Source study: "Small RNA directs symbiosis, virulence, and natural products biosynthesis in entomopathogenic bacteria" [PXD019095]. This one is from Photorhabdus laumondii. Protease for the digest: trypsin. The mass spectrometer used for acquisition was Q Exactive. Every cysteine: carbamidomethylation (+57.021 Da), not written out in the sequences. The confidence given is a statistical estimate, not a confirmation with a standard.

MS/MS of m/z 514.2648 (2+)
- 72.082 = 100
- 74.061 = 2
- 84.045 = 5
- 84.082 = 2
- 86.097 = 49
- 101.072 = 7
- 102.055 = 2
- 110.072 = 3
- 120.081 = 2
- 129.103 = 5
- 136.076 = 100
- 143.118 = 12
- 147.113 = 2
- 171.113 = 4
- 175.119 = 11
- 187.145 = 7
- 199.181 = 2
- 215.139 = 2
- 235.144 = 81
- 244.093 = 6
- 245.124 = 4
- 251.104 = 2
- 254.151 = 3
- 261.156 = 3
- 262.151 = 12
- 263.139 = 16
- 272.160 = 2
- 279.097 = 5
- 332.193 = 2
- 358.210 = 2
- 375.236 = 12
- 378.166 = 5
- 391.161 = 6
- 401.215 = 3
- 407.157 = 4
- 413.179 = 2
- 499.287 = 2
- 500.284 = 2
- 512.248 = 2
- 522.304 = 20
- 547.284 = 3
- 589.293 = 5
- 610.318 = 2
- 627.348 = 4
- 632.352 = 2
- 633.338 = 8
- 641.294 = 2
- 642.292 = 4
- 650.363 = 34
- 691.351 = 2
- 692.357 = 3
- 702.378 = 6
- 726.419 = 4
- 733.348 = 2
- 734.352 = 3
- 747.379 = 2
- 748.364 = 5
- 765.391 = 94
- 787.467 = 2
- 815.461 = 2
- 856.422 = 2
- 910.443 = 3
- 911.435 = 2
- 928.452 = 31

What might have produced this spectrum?
VYDQFISR (99%)

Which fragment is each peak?
175.119 y1; 262.151 y2; 375.236 y3; 522.304 y4; 650.363 y5; 765.391 y6; 928.452 y7; 263.139 b2; 378.166 b3; 358.210 y3-NH3; 632.352 y5-H2O; 633.338 y5-NH3; 747.379 y6-H2O; 910.443 y7-H2O; 911.435 y7-NH3; 748.364 b6-H2O; 235.144 a2; 244.093 int. DQ; 251.104 int. YD-CO; 279.097 int. YD; 391.161 int. DQF; 407.157 int. YDQ; 72.082 imm V; 84.045 imm Q-NH3; 86.097 imm L/I; 101.072 imm Q; 120.081 imm F; 136.076 imm Y
Likely interfering peptide: AKVEAQVIIEQANK/3 at m/z 514.30, with 147.113 y1; 261.156 y2; 332.193 y3; 499.287 b5; 589.293 y5; 627.348 b6; 702.378 y6; 726.419 b7; 815.461 y7